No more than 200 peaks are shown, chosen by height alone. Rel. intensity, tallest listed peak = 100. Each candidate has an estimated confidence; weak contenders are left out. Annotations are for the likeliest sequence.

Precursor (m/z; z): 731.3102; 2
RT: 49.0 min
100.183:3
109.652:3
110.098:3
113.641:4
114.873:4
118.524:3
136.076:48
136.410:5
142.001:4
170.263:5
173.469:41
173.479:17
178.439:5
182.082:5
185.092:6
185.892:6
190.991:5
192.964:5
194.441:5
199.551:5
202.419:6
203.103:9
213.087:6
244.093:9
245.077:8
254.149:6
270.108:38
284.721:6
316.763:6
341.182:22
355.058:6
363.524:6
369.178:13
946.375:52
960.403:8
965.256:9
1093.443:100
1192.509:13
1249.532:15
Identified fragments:
946.38 y8
1093.44 y9
1192.51 y10
1249.53 y11
213.09 b2
270.11 b3
369.18 b4
245.08 y2-H2O
185.09 a2
341.18 a4
254.15 int PGV
Ranking: {"DPGVFPRADEDED": "90%"}
PTMs: none; Theoretical neutral mass: 1460.6056 Da; Precursor error: +0.2 ppm; Intensity explained: 54%; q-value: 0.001; Protein match: Palmitoyltransferase ZDHHC8 (ZDHHC8, Q9ULC8); Measured neutral mass: 1460.606 Da

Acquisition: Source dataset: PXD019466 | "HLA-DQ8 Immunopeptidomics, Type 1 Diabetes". The sample was prepared from Homo sapiens. Sample details: material: B lymphoblastoid cells (EBV-transformed), HLA-DQ8 immunopurified peptides; extract: anti-HLA-DQ immunoaffinity, acid elution. Keep in mind that nobody digested this sample with a protease before measuring it. The instrument was Orbitrap Fusion.